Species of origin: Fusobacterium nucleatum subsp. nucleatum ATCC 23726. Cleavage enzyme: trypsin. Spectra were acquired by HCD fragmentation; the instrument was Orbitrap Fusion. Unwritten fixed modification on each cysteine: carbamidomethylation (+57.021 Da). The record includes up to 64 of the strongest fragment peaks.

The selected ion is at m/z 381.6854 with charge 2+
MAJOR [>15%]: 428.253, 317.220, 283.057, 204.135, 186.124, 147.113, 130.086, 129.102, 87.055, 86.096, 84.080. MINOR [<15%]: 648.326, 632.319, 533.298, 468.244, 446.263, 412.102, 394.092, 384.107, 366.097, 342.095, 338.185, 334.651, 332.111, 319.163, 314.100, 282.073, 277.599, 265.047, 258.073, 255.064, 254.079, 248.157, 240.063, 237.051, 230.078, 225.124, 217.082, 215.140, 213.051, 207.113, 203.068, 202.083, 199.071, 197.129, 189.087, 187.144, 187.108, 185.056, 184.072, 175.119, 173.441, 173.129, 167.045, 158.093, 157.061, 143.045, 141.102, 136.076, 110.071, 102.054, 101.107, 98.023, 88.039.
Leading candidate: NDSELGK
ID confidence: very high, 99%
Modifications: none
Chemical formula: C30H51N9O14
Monoisotopic mass: 761.3555 Da
Precursor mass error: +0.9 ppm
Explained intensity: 72%
Protein's organism: Fusobacterium nucleatum
Stretches of unproven order: none
Annotated peaks: 147.113 (y(1)) | 204.135 (y(2)) | 317.220 (y(3)) | 446.263 (y(4)) | 533.298 (y(5)) | 648.326 (y(6)) | 230.078 (b(2)) | 129.102 (y(1)-H2O) | 130.086 (y(1)-NH3) | 186.124 (y(2)-H2O) | 187.108 (y(2)-NH3) | 428.253 (y(4)-H2O) | 213.051 (b(2)-NH3) | 87.055 (a(1)) | 202.083 (a(2)) | 185.056 (internal-DS-H2O) | 189.087 (internal-SE-CO) | 199.071 (internal-SE-H2O) | 203.068 (internal-DS) | 217.082 (internal-SE) | 314.100 (internal-DSE-H2O) | 332.111 (internal-DSE) | 84.080 (imm. K-NH3) | 86.096 (imm. L/I) | 88.039 (imm. D) | 101.107 (imm. K) | 102.054 (imm. E)